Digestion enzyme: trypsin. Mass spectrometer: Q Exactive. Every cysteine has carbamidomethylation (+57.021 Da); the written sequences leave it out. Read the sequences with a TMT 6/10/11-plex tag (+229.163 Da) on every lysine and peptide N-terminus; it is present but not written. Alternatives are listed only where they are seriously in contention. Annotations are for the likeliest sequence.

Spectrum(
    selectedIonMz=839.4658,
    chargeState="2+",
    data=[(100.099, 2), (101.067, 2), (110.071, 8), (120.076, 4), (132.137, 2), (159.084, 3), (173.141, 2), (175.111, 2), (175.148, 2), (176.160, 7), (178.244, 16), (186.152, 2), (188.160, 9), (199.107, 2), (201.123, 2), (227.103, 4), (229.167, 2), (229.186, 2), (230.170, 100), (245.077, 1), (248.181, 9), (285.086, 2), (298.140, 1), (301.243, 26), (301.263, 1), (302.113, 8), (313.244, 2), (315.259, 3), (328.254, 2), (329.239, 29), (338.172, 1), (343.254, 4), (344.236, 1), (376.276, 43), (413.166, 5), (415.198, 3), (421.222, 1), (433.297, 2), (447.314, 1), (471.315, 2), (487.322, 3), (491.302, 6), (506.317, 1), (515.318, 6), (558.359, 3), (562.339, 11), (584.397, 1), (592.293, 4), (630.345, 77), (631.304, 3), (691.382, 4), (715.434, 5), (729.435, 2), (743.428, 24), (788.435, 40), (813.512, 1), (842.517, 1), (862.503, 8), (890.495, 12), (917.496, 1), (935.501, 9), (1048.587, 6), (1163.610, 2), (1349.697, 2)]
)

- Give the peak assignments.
  199.11 (PE-28 internal), 227.10 (PE internal), 230.17 (intact tag), 298.14 (PEA internal), 301.24 (a1), 302.11 (WD internal), 329.24 (b1), 376.28 (y1), 413.17 (PEAD internal), 415.20 (WDL internal), 487.32 (a2), 491.30 (y2), 515.32 (b2), 562.34 (y3), 630.35 (b3), 691.38 (y4), 715.43 (a4), 743.43 (b4), 788.44 (y5), 862.50 (a5), 890.50 (b5), 917.50 (y6-18), 935.50 (y6), 1048.59 (y7), 1163.61 (y8), 1349.70 (y9)

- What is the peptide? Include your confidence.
  1. VWDLFPEADK | 0.99

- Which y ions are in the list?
  y1, y2, y3, y4, y5, y6, y7, y8 and y9.

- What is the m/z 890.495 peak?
  The ion b5 accounts for m/z 890.495: the first 5 residues (VWDLF), charge 1+.